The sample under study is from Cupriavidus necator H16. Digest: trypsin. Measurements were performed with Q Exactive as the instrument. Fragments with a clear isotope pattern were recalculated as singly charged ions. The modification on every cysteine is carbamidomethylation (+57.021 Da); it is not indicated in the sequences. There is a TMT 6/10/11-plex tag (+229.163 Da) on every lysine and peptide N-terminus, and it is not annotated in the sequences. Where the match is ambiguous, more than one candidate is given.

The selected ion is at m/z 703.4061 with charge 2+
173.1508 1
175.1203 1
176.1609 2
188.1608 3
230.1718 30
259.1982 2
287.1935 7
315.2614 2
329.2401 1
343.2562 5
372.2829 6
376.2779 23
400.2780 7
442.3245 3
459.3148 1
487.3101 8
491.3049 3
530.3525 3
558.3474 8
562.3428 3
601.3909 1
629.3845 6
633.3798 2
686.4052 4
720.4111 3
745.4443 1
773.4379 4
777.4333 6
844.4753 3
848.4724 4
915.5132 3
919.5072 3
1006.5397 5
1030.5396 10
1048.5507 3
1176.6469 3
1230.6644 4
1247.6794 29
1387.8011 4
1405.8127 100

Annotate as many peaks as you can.
m/z 376.2779: y1
m/z 491.3049: y2
m/z 562.3428: y3
m/z 633.3798: y4
m/z 720.4111: y5
m/z 777.4333: y6
m/z 848.4724: y7
m/z 919.5072: y8
m/z 1006.5397: y9
m/z 287.1935: b1
m/z 400.2780: b2
m/z 487.3101: b3
m/z 558.3474: b4
m/z 629.3845: b5
m/z 686.4052: b6
m/z 773.4379: b7
m/z 844.4753: b8
m/z 915.5132: b9
m/z 1030.5396: b10
m/z 259.1982: a1
m/z 372.2829: a2
m/z 459.3148: a3
m/z 530.3525: a4
m/z 601.3909: a5
m/z 745.4443: a7
m/z 1405.8127: precursor
m/z 230.1718: tag ion

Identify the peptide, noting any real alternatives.
GLSAAGSAADK
Confidence: almost certain, 99%

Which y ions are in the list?
y1, y2, y3, y4, y5, y6, y7, y8 and y9.

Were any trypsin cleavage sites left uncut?
No site was missed.

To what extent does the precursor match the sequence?
Calculated m/z: 703.4062; error: -0.1 ppm.

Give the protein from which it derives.
Late embryogenesis abundant protein (H16_A0152, Q0KFB7), residues 80 to 90.